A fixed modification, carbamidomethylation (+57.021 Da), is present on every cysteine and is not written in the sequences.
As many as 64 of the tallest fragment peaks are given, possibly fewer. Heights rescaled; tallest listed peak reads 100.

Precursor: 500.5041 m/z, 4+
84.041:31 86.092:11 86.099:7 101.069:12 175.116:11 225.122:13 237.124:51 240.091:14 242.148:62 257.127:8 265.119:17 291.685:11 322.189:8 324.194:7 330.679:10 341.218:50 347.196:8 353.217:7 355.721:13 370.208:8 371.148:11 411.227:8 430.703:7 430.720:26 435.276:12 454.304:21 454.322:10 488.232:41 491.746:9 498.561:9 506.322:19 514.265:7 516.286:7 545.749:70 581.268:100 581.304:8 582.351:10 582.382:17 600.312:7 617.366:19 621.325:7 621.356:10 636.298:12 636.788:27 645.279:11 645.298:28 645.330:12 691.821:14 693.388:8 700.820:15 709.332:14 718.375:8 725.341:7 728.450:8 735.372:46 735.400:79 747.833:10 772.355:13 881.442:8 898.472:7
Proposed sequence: IQVLQQQADDAEERAER
Assignment confidence: confident, 99%
PTMs: none; Elemental formula: C81H135N27O32; Error: +5.3 ppm; Cleavages seen: 11 of 16; Observed mass: 1997.987 Da; Residues the ladder does not order: I1-Q2, A11-E12, E13-E16
Fragment ions: imm L/I at 86.099, y1 at 175.116, b2-NH3 at 225.122, b2 at 242.148, internal-QQ at 257.127, b3-NH3 at 324.194, y5++ at 330.679, b3 at 341.218, y7++ at 430.720, b4 at 454.304, y8++ at 488.232, y4-NH3 at 514.265, y9++ at 545.749, y10++ at 581.268, b5 at 582.351, y11-H2O++ at 636.298, y11-NH3++ at 636.788, y11++ at 645.298, b6-NH3 at 693.388, y12-NH3++ at 700.820, y12++ at 709.332, y6-NH3 at 772.355

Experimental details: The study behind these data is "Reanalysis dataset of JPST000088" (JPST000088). Sample from Homo sapiens. Cleavage enzyme: trypsin. Instrument used: TripleTOF 5600.